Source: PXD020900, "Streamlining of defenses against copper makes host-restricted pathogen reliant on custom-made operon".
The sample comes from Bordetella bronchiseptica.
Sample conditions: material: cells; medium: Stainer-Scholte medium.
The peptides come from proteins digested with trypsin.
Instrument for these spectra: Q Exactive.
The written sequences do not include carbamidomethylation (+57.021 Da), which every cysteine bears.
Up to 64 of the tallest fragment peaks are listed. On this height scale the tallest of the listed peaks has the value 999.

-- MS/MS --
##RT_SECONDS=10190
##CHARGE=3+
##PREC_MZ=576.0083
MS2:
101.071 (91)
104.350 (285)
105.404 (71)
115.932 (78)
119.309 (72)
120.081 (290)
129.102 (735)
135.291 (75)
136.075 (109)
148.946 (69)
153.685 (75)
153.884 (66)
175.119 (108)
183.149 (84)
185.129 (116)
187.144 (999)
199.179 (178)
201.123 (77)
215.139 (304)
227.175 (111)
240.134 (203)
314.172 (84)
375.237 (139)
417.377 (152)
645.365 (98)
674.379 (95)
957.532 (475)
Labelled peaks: 175.119 y1 +R, 375.237 y3 +IS, 674.379 y6 +ALD, 957.532 y9 +PSV, 215.139 b2 +TL, 187.144 a2, 185.129 IA internal, 199.179 LI-CO internal, 201.123 IS internal, 227.175 LI internal, 314.172 IAE internal
Peptide matches:
1. TLIIAEKPSVALDISR (prob. 0.90)
Mods: none
Calculated mass: 1725.0036 Da
Matched intensity: 51%
Backbone bonds with an ion: 5 of 15
Protein match: DNA topoisomerase (topB_1, A0ABR4RIT1)
Species: Bordetella bronchiseptica
Order not shown by the fragments: T1-L2, I3-K7, P8-V10, A11-D13, I14-S15